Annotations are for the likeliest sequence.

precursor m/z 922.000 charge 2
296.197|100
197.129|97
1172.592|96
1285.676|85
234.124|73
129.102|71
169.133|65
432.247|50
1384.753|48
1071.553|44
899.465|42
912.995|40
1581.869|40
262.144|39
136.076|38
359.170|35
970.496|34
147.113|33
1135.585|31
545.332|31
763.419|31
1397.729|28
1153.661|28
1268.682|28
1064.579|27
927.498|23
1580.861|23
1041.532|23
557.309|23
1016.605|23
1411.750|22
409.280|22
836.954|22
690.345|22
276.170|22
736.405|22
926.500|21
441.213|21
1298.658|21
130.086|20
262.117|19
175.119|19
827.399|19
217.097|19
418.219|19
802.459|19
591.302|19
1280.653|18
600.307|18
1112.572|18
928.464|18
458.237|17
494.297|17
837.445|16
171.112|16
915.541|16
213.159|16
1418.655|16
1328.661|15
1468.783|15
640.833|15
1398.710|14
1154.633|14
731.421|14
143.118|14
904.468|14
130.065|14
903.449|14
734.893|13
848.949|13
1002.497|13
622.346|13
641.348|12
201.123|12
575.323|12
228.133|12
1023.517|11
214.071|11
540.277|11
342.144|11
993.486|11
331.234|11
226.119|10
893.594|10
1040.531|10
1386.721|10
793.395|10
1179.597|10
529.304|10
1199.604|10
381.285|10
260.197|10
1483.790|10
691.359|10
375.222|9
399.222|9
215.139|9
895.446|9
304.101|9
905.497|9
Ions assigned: 129.102 -> y1-H2O | 130.086 -> y1-NH3 | 143.118 -> a2 | 147.113 -> y1 | 171.112 -> b2 | 262.144 -> y2 | 375.222 -> y3 | 399.222 -> internal-LGID | 432.247 -> y4 | 545.332 -> y5 | 557.309 -> b5-H2O | 575.323 -> b5 | 591.302 -> b11-H2O++ | 600.307 -> b11++ | 640.833 -> b12-H2O++ | 690.345 -> b6 | 731.421 -> y7 | 734.893 -> b14++ | 763.419 -> y14++ | 802.459 -> y8 | 827.399 -> b7 | 836.954 -> y15++ | 848.949 -> b16++ | 912.995 -> precursor-H2O++ | 915.541 -> y9 | 928.464 -> b8 | 1016.605 -> y10 | 1023.517 -> b9-H2O | 1041.532 -> b9 | 1112.572 -> b10 | 1153.661 -> y11 | 1199.604 -> b11 | 1268.682 -> y12 | 1280.653 -> b12-H2O | 1298.658 -> b12 | 1397.729 -> y13 | 1411.750 -> b13 | 1468.783 -> b14 | 1581.869 -> b15
Sequences that fit:
- GLFKEDHTLASVLGIDK (confidence 0.99)
PTMs: none; Molecular formula: C83H135N21O26; Matched intensity: 38%; Residues whose order the peaks leave open: G1-L2
Likely interfering peptide: NFPVVITTAYNQYALK [z=2] - 260.197 -> y2 | 262.117 -> b2 | 331.234 -> y3 | 359.170 -> b3 | 458.237 -> b4 | 494.297 -> y4 | 899.465 -> y7 | 970.496 -> y8 | 1071.553 -> y9 | 1172.592 -> y10 | 1285.676 -> y11 | 1384.753 -> y12 | 1580.861 -> y14

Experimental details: Sample source (organism): Maribacter sp. MAR_2009_72. The sample: strain: MAR_2009_72 (DSM 29384); material: cells; medium: HaHa_100V with 0.3 g/L casamino acids; treatment: galactose; dose: 2 g/L; time: harvest at OD600 0.25. The enzyme used for digestion was trypsin. Data were collected with HCD fragmentation on Q Exactive HF.